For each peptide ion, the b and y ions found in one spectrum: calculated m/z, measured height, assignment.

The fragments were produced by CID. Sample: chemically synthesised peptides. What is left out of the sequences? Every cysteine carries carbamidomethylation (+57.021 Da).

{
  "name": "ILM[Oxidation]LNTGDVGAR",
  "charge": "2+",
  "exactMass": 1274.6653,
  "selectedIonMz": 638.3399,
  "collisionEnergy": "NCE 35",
  "data": [[227.175,7,"b2"],[246.156,3,"y2"],[303.178,23,"y3"],[374.211,41,"b3"],[402.246,32,"y4"],[487.295,19,"b4"],[517.273,20,"y5"],[525.256,100,"y10++"],[574.294,52,"y6"],[581.798,35,"y11++"],[601.338,22,"b5"],[675.342,55,"y7"],[702.385,17,"b6"],[759.407,3,"b7"],[789.385,81,"y8"],[874.434,13,"b8"],[902.469,79,"y9"],[973.502,15,"b9"],[1030.524,3,"b10"],[1049.504,41,"y10"],[1101.561,5,"b11"]]
}

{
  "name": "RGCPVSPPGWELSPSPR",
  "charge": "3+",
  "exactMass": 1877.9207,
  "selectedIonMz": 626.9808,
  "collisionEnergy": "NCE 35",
  "data": [[228.632,2,"y4++"],[272.172,3,"y2"],[285.644,2,"b5++"],[328.690,2,"y6++"],[329.160,3,"b6++"],[359.204,3,"y3"],[374.160,3,"b3"],[377.687,1,"b7++"],[393.211,2,"y7++"],[426.213,2,"b8++"],[454.724,2,"b9++"],[456.257,71,"y4"],[471.213,1,"b4"],[486.251,3,"y8++"],[543.289,55,"y5"],[547.764,27,"b10++"],[563.288,2,"y10++"],[570.282,17,"b5"],[612.285,80,"b11++"],[655.330,17,"y12++"],[656.373,28,"y6"],[657.314,52,"b6"],[668.827,75,"b12++"],[704.865,4,"y13++"],[712.343,100,"b13++"],[753.391,2,"y14++"],[754.366,3,"b7"],[760.869,2,"b14++"],[785.415,15,"y7"],[804.385,4,"b15++"],[833.406,2,"y15++"],[908.441,4,"b9"],[971.495,2,"y8"],[1028.516,2,"y9"],[1094.520,3,"b10"],[1125.569,2,"y10"],[1222.621,1,"y11"],[1223.563,2,"b11"]]
}

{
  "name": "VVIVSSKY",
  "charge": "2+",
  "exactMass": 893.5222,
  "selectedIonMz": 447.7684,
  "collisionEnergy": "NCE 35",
  "data": [[182.081,34,"y1"],[199.144,41,"b2"],[310.176,2,"y2"],[312.228,19,"b3"],[348.700,15,"y6++"],[357.231,9,"b7++"],[397.208,8,"y3"],[398.234,2,"y7++"],[411.297,16,"b4"],[484.240,26,"y4"],[498.329,5,"b5"],[583.309,34,"y5"],[585.361,6,"b6"],[696.393,100,"y6"],[713.456,35,"b7"],[795.461,1,"y7"]]
}

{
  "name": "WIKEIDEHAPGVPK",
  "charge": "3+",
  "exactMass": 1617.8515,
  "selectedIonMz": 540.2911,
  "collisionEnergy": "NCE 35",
  "data": [[200.631,3,"y4++"],[244.166,30,"y2"],[249.158,8,"y5++"],[300.171,9,"b2"],[343.234,1,"y3"],[353.206,13,"y7++"],[400.255,4,"y4"],[417.727,69,"y8++"],[428.266,3,"b3"],[457.735,2,"b7++"],[475.241,4,"y9++"],[497.308,58,"y5"],[526.264,29,"b8++"],[531.783,39,"y10++"],[557.308,6,"b4"],[561.783,14,"b9++"],[568.345,27,"y6"],[596.304,21,"y11++"],[610.309,2,"b10++"],[638.820,6,"b11++"],[660.351,100,"y12++"],[670.392,3,"b5"],[688.354,46,"b12++"],[705.404,4,"y7"],[716.893,18,"y13++"],[736.880,7,"b13++"],[785.419,52,"b6"],[834.447,3,"y8"],[914.462,5,"b7"],[949.474,2,"y9"],[1122.558,3,"b9"]]
}

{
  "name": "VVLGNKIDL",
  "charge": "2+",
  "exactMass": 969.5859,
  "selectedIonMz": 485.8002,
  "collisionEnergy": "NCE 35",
  "data": [[199.144,39,"b2"],[247.129,16,"y2"],[312.228,9,"b3"],[360.213,1,"y3"],[369.250,2,"b4"],[386.732,20,"y7++"],[420.253,17,"b8++"],[436.266,2,"y8++"],[602.351,4,"y5"],[611.388,3,"b6"],[659.372,28,"y6"],[724.472,25,"b7"],[772.456,100,"y7"],[839.499,14,"b8"],[871.525,2,"y8"]]
}

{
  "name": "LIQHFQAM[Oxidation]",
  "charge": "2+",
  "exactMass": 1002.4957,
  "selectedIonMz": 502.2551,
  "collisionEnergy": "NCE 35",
  "data": [[166.053,26,"y1"],[227.175,25,"b2"],[237.090,47,"y2"],[355.234,15,"b3"],[365.149,8,"y3"],[384.214,1,"b6++"],[389.171,6,"y6++"],[419.732,11,"b7++"],[445.713,19,"y7++"],[492.293,29,"b4"],[512.217,8,"y4"],[639.361,26,"b5"],[649.276,15,"y5"],[767.420,100,"b6"],[777.335,63,"y6"],[838.457,91,"b7"],[890.419,3,"y7"]]
}

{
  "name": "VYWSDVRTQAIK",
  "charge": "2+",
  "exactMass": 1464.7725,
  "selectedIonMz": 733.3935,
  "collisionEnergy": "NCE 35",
  "data": [[260.197,5,"y2"],[263.139,6,"b2"],[331.234,6,"y3"],[408.259,7,"y7++"],[449.218,6,"b3"],[459.293,2,"y4"],[465.772,2,"y8++"],[504.251,1,"b8++"],[509.288,4,"y9++"],[536.250,4,"b4"],[560.340,8,"y5"],[568.280,4,"b9++"],[602.328,100,"y10++"],[603.799,21,"b10++"],[651.277,12,"b5"],[660.341,3,"b11++"],[683.859,45,"y11++"],[716.441,18,"y6"],[750.346,1,"b6"],[815.510,63,"y7"],[906.447,12,"b7"],[930.537,16,"y8"],[1007.495,5,"b8"],[1017.569,36,"y9"],[1135.553,13,"b9"],[1203.648,32,"y10"],[1206.590,39,"b10"],[1319.674,47,"b11"]]
}

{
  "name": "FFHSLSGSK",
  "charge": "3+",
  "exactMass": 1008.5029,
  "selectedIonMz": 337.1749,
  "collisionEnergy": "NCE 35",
  "data": [[147.113,7,"y1"],[189.603,11,"y4++"],[216.605,4,"b3++"],[234.145,4,"y2"],[246.145,2,"y5++"],[260.121,6,"b4++"],[289.661,4,"y6++"],[291.166,23,"y3"],[295.144,3,"b2"],[316.663,16,"b5++"],[358.190,21,"y7++"],[360.179,7,"b6++"],[378.198,79,"y4"],[388.690,5,"b7++"],[432.203,100,"b3"],[491.282,5,"y5"],[519.235,4,"b4"],[578.314,8,"y6"],[632.319,3,"b5"]]
}

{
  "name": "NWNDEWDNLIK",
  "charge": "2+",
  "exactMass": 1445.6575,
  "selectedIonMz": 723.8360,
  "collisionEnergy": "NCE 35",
  "data": [[260.197,14,"y2"],[301.130,31,"b2"],[301.679,4,"y5++"],[373.281,10,"y3"],[394.719,2,"y6++"],[415.172,6,"b3"],[487.324,22,"y4"],[516.753,4,"y8++"],[530.199,10,"b4"],[573.775,6,"y9++"],[602.351,43,"y5"],[659.242,39,"b5"],[666.815,37,"y10++"],[788.430,39,"y6"],[845.321,8,"b6"],[917.473,24,"y7"],[960.348,14,"b7"],[1032.500,45,"y8"],[1074.391,8,"b8"],[1146.543,100,"y9"],[1187.475,18,"b9"],[1300.559,16,"b10"]]
}

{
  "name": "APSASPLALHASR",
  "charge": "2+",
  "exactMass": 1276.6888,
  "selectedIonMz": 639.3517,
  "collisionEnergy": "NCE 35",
  "data": [[256.129,4,"b3"],[262.151,3,"y2"],[327.166,4,"b4"],[333.188,6,"y3"],[384.230,2,"y7++"],[414.198,14,"b5"],[432.756,9,"y8++"],[470.247,20,"y4"],[476.272,8,"y9++"],[511.251,6,"b6"],[555.307,17,"y11++"],[583.331,14,"y5"],[603.833,33,"y12++"],[624.335,6,"b7"],[654.368,10,"y6"],[695.372,5,"b8"],[767.452,4,"y7"],[808.456,7,"b9"],[864.505,100,"y8"],[945.515,6,"b10"],[951.537,31,"y9"],[1016.552,4,"b11"],[1022.574,7,"y10"],[1103.584,2,"b12"],[1109.606,13,"y11"]]
}

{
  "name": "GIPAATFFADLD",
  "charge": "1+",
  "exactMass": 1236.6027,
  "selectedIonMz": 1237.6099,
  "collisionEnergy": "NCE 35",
  "data": [[580.261,2,"y5"],[658.356,7,"b7"],[727.330,5,"y6"],[805.424,13,"b8"],[828.377,5,"y7"],[876.461,20,"b9"],[899.415,4,"y8"],[991.488,50,"b10"],[1067.504,100,"y10"],[1104.572,92,"b11"],[1180.589,1,"y11"]]
}

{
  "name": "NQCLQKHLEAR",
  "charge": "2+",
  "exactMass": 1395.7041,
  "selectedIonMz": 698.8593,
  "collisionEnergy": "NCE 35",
  "data": [[243.109,8,"b2"],[246.156,31,"y2"],[313.174,2,"y5++"],[375.199,15,"y3"],[403.139,17,"b3"],[488.283,27,"y4"],[497.793,2,"y8++"],[511.764,2,"b8++"],[516.224,10,"b4"],[576.285,2,"b9++"],[577.809,41,"y9++"],[611.803,3,"b10++"],[625.342,100,"y5"],[641.838,13,"y10++"],[644.282,13,"b5"],[753.437,38,"y6"],[772.377,7,"b6"],[881.495,31,"y7"],[909.436,4,"b7"],[994.579,23,"y8"],[1022.520,11,"b8"],[1151.563,34,"b9"],[1154.610,22,"y9"],[1222.600,9,"b10"]]
}

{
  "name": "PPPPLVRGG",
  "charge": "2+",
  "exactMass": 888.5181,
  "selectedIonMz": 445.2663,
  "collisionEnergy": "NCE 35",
  "data": [[195.113,6,"b2"],[299.687,9,"y6++"],[348.214,100,"y7++"],[379.240,2,"b7++"],[388.230,2,"y4"],[396.740,73,"y8++"],[407.750,4,"b8++"],[501.314,2,"y5"],[598.367,11,"y6"],[695.420,32,"y7"],[792.473,3,"y8"]]
}

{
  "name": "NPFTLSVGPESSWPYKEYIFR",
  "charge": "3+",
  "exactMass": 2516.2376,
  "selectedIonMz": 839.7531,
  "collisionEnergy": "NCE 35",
  "data": [[299.671,1,"y4++"],[359.171,3,"b3"],[428.240,1,"y6++"],[460.219,4,"b4"],[558.298,4,"y8++"],[573.303,3,"b5"],[598.335,2,"y4"],[651.338,3,"y9++"],[660.335,4,"b6"],[694.854,2,"y10++"],[727.377,4,"y5"],[738.370,5,"y11++"],[759.404,4,"b7"],[802.891,4,"y12++"],[816.425,6,"b8"],[851.417,22,"y13++"],[855.472,4,"y6"],[879.928,100,"y14++"],[913.478,1,"b9"],[929.462,31,"y15++"],[960.462,2,"b17++"],[972.978,62,"y16++"],[1029.520,40,"y17++"],[1042.520,1,"b10"],[1080.044,59,"y18++"],[1115.588,5,"y8"],[1129.552,1,"b11"],[1153.578,15,"y19++"],[1301.668,1,"y9"]]
}